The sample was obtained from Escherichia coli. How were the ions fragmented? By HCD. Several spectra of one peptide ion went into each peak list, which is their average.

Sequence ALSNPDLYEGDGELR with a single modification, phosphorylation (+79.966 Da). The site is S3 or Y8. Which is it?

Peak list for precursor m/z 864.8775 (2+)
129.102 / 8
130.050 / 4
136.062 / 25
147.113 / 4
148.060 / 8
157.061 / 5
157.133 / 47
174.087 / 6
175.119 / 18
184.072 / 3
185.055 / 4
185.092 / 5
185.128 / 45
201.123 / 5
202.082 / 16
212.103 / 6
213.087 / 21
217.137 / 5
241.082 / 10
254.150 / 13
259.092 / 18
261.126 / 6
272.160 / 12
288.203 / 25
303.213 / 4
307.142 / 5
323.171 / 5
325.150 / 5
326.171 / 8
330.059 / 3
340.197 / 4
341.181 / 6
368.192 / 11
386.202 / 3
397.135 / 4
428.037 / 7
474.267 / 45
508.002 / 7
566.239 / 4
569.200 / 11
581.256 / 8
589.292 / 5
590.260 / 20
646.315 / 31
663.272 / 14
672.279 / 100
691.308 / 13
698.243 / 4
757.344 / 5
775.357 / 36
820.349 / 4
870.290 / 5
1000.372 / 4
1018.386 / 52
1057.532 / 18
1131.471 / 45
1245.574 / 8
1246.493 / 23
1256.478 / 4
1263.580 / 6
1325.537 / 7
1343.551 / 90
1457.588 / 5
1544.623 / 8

y11²⁺ at 672.279, y8 at 1018.386 and y9 at 1131.471: consistent with Y8, not with S3. The site of modification is Y8; the peptide is ALSNPDLY(+79.97)EGDGELR.

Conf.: 99%
Annotated peaks: y11²⁺ 672.28, y11 1343.55, y8 1018.39, a2 157.13, y4 474.27, b2 185.13, y9 1131.47, y7 775.36, y6 646.32, y2 288.20, y10 1246.49, internal PD 213.09, y1 175.12, internal SN 202.08, y11-H2O²⁺ 663.27, b3-H2O 254.15, b3 272.16, b4-H2O 368.19, internal PDLY(+79.97) 569.20, b6-NH3 581.26, y13 1544.62, internal PDL 326.17, y11-H2O 1325.54, internal SN-CO 174.09, internal NP 212.10, y7-H2O 757.34, internal LS 201.12, y5 589.29, internal PD-CO 185.09, y12 1457.59, internal PDLY(+79.97)E 698.24, y14-H2O²⁺ 820.35, y8-H2O 1000.37, y9²⁺ 566.24, b4 386.20, internal SN-H2O 184.07